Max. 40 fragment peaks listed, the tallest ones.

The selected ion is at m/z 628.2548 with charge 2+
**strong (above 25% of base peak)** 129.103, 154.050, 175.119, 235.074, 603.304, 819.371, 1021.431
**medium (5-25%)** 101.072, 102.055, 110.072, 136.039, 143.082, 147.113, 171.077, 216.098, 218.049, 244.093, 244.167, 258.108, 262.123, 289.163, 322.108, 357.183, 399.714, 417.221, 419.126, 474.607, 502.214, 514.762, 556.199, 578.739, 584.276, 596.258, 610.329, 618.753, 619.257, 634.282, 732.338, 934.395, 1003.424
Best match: SM(ox)SDSEWQNR, very high
Monoisotopic mass: 1254.4935 Da | Error: +1.2 ppm | Neutral mass: 1254.495 Da | Stretches of unproven order: S1-M2
Ions assigned: 175.12 y1 | 289.16 y2 | 417.22 y3 | 603.30 y4 | 732.34 y5 | 819.37 y6 | 934.40 y7 | 1021.43 y8 | 235.07 b2 | 322.11 b3 | 1003.42 y8-H2O | 502.21 y8-H2O++ | 171.08 b2-CH4SO | 258.11 b3-CH4SO | 419.13 b4-H2O | 596.26 p-CH4SO++ | 619.26 p-H2O++ | 101.07 imm Q | 102.06 imm E

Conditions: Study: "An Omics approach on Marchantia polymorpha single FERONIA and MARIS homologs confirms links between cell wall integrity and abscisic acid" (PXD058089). Taxon: Marchantia polymorpha. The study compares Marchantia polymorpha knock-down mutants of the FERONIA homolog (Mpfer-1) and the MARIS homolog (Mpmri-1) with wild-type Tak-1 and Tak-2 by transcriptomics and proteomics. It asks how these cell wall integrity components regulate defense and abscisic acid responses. The sample: run type: fraction series; material: thallus with rhizoids; pooled conditions: Tak-1, Tak-2, Mpfer-1, Mpmri-1; extract: strong cation exchange fractionation; fraction: SCX fraction 5. Proteins were cut into peptides with trypsin. Acquisition: HCD on Q Exactive Plus.